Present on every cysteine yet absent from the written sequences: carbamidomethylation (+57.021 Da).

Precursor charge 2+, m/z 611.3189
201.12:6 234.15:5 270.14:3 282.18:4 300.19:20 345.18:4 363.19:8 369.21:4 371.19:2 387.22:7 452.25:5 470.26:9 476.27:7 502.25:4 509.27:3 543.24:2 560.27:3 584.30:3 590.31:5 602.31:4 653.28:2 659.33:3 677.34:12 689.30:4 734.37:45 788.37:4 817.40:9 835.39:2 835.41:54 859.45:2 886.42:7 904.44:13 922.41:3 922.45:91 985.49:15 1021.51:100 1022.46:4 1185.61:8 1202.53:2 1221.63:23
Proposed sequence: TVVSTGSNIESK (confident)
Modified residues: none; Chemical formula: C50H88N14O21; Monoisotopic mass: 1220.6248 Da; Bonds covered: 9 of 11; Species: Akkermansia muciniphila; Precursor neutral mass: 1220.623 Da; Residues the ladder does not order: T1-V2, S11-K12
Peaks accounted for: 201.12: b2; 234.15: y2; 282.18: b3-H2O; 300.19: b3; 345.18: y3-H2O; 363.19: y3; 369.21: b4-H2O; 387.22: b4; 470.26: b5-H2O; 476.27: y4; 502.25: y10-H2O++; 590.31: y5; 602.31: precursor-H2O++; 659.33: y6-H2O; 677.34: y6; 734.37: y7; 817.40: y8-H2O; 835.41: y8; 859.45: b9; 904.44: y9-H2O; 922.45: y9; 1021.51: y10; 1221.63: precursor

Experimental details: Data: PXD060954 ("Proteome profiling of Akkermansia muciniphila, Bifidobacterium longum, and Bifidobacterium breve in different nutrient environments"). The sample is from Akkermansia muciniphila ATCC BAA-835. The sample: strain: ATCC BAA-835; treatment: monoculture; medium: BHI base medium; material: cell pellet; time: 24 h. enzyme=trypsin. Recorded on timsTOF Pro.